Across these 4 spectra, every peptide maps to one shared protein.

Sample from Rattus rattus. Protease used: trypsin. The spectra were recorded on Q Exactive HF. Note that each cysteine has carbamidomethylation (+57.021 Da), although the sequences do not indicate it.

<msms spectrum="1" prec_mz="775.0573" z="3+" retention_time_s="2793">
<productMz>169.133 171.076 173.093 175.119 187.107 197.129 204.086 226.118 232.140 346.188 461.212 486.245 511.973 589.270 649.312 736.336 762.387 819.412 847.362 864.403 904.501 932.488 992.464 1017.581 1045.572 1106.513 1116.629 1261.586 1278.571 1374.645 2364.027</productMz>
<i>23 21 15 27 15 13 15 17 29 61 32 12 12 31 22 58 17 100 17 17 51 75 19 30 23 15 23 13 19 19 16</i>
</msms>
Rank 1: NRTNYLGLLATNQQFQDNGR [confident]
Labelled peaks: 175.12: y1, 232.14: y2, 346.19: y3, 461.21: y4, 589.27: y5, 736.34: y6, 864.40: y7, 992.46: y8, 1106.51: y9, 1278.57: y11, 486.25: b4, 649.31: b5, 762.39: b6, 819.41: b7, 932.49: b8, 1045.57: b9, 1116.63: b10, 847.36: y7-NH3, 1374.65: y12-NH3, 904.50: a8, 1017.58: a9, 173.09: int. AT

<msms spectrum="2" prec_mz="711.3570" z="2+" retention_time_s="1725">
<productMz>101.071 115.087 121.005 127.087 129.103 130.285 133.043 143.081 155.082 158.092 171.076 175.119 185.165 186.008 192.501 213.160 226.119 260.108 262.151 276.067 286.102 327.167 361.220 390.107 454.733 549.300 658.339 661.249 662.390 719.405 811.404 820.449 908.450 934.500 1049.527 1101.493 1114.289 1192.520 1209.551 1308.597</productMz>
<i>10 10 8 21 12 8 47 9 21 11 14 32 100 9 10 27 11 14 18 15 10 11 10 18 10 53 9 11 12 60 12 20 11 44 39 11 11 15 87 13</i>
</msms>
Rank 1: IVCDNTGISTVSR [confident]
Labelled peaks: 175.12: y1, 262.15: y2, 361.22: y3, 549.30: y5, 662.39: y6, 719.41: y7, 820.45: y8, 934.50: y9, 1049.53: y10, 1209.55: y11, 213.16: b2, 158.09: y1-NH3, 1192.52: y11-NH3, 185.17: a2, 260.11: int. VC, 276.07: int. CD, 390.11: int. CDN, 133.04: immonium C(cam)

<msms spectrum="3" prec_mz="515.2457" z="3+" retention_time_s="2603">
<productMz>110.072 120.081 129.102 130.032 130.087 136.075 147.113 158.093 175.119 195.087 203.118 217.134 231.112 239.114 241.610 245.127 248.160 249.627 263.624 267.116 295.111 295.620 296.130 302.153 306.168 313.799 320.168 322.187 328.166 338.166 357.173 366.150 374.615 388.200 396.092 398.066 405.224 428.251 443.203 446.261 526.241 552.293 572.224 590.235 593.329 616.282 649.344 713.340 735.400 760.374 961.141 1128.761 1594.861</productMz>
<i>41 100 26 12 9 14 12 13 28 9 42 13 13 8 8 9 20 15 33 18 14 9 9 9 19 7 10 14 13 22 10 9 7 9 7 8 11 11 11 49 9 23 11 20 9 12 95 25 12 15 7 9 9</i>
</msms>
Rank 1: FGHTM[+15.9949]LQPFM[+15.9949]FR [confident]
Labelled peaks: 175.12: y1, 322.19: y2, 616.28: y4, 713.34: y5, 357.17: y5²⁺, 443.20: b4, 590.24: b5, 295.62: b5²⁺, 158.09: y1-NH3, 405.22: y3-CH4SO, 552.29: y4-CH4SO, 649.34: y5-CH4SO, 526.24: b5-CH4SO, 572.22: b5-H2O, 110.07: immonium H, 120.08: immonium F

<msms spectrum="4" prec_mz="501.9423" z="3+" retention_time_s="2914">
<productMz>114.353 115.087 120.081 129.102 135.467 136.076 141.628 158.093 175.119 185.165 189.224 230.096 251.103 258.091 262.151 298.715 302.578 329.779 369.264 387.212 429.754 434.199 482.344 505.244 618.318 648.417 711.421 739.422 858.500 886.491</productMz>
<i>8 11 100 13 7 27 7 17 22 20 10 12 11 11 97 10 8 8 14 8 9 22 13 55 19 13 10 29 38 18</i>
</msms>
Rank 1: LVRIPCFLAGDSR [confident]
Labelled peaks: 175.12: y1, 262.15: y2, 434.20: y4, 505.24: y5, 618.32: y6, 369.26: b3, 482.34: b4, 739.42: b6, 886.49: b7, 158.09: y1-NH3, 185.17: a2, 858.50: a7, 230.10: int. PC-CO, 258.09: int. PC, 120.08: immonium F

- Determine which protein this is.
  Eosinophil peroxidase (Epx, D3ZSY4, Rattus norvegicus).

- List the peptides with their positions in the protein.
  NRTNYLGLLATNQQFQDNGR (328-347), LVRIPCFLAGDSR (366-378), FGHTMLQPFMFR (473-484), IVCDNTGISTVSR (675-687).

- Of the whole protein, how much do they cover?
  They account for 58 of the protein's 716 residues (8%).